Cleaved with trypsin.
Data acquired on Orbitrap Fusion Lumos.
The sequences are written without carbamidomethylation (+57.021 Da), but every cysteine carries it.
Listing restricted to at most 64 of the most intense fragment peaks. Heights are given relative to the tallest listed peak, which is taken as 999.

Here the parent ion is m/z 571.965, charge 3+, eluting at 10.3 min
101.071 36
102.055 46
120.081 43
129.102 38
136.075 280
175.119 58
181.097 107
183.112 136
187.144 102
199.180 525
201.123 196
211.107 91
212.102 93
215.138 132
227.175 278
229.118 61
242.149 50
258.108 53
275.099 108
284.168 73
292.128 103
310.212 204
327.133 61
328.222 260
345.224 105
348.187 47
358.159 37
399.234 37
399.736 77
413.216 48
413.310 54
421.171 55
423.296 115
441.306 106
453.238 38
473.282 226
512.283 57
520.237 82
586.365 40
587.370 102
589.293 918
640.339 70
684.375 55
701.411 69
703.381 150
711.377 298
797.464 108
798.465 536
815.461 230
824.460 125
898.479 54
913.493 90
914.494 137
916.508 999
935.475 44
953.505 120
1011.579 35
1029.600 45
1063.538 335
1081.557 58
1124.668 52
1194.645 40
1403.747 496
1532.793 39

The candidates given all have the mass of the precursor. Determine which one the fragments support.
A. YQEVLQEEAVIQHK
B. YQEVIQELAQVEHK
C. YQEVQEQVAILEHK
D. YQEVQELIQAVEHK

Option: B; peptide: YQEVIQELAQVEHK. How many b and y ions match? 8 for A, 12 for B, 6 for C and 9 for D.

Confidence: 0.99
Assigned peaks: {"Imm-Q": 101.07, "Imm-E": 102.06, "y1-H2O": 129.10, "Imm-Y": 136.08, "b2-NH3": 275.10, "y2": 284.17, "b2": 292.13, "y3": 413.22, "b3": 421.17, "y4": 512.28, "b4": 520.24, "y5": 640.34, "y6": 711.38, "y7": 824.46, "y8": 953.51, "y9-H2O": 1063.54, "y9": 1081.56, "y10": 1194.65, "y13-H2O": 1532.79}